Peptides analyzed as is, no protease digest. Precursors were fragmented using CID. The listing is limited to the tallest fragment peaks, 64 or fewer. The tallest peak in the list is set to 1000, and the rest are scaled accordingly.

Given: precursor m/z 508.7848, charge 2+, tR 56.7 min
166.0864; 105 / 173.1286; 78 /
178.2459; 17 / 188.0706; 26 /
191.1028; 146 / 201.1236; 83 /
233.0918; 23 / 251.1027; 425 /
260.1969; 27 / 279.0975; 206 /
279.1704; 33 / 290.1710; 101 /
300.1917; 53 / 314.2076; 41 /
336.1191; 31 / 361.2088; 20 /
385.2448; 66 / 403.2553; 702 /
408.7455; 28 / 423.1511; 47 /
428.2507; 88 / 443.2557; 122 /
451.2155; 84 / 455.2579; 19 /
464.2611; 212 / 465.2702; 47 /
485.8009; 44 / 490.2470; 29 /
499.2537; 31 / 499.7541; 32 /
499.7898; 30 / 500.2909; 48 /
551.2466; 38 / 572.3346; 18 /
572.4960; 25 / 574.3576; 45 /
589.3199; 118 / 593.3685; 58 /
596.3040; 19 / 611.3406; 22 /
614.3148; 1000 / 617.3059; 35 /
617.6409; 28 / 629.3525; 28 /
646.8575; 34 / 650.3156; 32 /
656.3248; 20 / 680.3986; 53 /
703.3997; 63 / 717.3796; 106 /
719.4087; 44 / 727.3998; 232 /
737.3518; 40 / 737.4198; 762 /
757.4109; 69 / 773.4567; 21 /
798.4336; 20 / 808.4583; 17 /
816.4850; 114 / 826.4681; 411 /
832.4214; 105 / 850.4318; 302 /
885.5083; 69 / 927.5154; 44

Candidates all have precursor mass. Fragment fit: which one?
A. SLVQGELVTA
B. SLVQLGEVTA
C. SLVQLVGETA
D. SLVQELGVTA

Answer: A
Per candidate, the matched b and y ions number 12 for A, 10 for B, 8 for C and 10 for D.

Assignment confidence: 99%
Peaks accounted for: 614.3148: b6; 403.2553: y4; 826.4681: b8; 727.3998: b7; 191.1028: y2; 589.3199: y6; 717.3796: y7; 290.1710: y3; 428.2507: b4; 201.1236: b2; 173.1286: a2; 385.2448: y4-H2O; 300.1917: b3; 927.5154: b9; 314.2076: int(LVT); 798.4336: y8-H2O; 596.3040: b6-H2O; 808.4583: b8-H2O
Looks chimeric with: DYGSKVSLF (2+), giving 166.0864: y1; 279.0975: b2; 279.1704: y2; 336.1191: b3; 423.1511: b4; 465.2702: y4; 551.2466: b5; 593.3685: y5; 650.3156: b6; 680.3986: y6; 737.3518: b7; 737.4198: y7; 850.4318: b8